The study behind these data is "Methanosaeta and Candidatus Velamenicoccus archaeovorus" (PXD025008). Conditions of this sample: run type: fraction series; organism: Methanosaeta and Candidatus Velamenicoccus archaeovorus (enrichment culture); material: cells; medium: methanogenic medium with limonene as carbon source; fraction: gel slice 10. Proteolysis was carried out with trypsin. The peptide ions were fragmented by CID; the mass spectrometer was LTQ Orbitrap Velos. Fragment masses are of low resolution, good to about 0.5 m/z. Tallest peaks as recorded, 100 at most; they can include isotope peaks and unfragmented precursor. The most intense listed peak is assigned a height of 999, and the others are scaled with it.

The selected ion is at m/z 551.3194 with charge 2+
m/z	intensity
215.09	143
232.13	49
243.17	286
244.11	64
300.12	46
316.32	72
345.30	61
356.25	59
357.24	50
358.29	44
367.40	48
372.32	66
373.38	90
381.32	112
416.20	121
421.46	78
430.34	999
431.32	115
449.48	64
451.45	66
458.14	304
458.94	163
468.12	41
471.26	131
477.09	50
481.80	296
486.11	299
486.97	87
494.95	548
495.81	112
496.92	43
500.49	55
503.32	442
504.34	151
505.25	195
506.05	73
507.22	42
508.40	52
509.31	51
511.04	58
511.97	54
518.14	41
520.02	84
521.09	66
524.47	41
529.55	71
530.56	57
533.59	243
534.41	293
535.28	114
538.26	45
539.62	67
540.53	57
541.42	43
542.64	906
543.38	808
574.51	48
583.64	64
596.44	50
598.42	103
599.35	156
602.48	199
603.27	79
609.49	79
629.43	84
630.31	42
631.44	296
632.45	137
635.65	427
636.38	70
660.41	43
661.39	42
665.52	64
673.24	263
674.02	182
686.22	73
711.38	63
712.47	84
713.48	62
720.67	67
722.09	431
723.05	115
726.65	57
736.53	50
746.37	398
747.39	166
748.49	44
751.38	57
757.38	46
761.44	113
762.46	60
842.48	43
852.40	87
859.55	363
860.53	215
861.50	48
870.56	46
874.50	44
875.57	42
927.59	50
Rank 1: IEIDKSAIGR
Match probability: 90%
Molecular formula: C47H84N14O16 | Calculated mass: 1100.6190 Da | Precursor error: +4.8 ppm | Bonds covered: 9 of 9 | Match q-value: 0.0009 | Measured neutral mass: 1100.624 Da
What each peak is: y8++ = 430.34 | p-H2O++ = 542.64 | y9++ = 494.95 | y5 = 503.32 | y7 = 746.37 | y8 = 859.55 | y6 = 631.44 | b2 = 243.17 | y8 isotope = 860.53 | y7 isotope = 747.39 | b5 = 599.35 | y5 isotope = 504.34 | a2 or y2-NH3 = 215.09 | y6 isotope = 632.45 | b4 = 471.26 | y4 = 416.20 | y3 = 345.30 | b3 = 356.25 | b9 = 927.59 | y2 = 232.13 | b7 = 757.38 | b8 = 870.56